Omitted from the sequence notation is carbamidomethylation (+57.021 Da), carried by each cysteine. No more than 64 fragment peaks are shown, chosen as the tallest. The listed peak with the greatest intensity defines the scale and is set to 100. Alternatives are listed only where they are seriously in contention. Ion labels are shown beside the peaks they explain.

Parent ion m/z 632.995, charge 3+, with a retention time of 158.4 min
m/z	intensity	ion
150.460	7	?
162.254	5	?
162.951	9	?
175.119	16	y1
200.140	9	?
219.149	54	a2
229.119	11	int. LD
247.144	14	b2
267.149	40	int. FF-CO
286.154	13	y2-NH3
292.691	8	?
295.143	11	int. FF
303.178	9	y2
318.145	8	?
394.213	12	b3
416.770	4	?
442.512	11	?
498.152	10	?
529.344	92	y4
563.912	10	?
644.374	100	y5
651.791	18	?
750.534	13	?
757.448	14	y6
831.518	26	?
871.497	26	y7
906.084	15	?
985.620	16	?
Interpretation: FVFFLDPCNIDIIQR [near certain, 99%]
Modifications: only the fixed ones; Chemical formula: C89H133N21O23S; Share of listed intensity explained: 71%; Bond coverage: 8 of 14; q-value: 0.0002; Order taken from the database: F1-V2, F4-C8

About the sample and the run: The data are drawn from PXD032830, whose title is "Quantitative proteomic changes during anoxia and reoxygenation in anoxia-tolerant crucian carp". The peptides come from proteins digested with trypsin. Measurements were performed with Q Exactive as the instrument.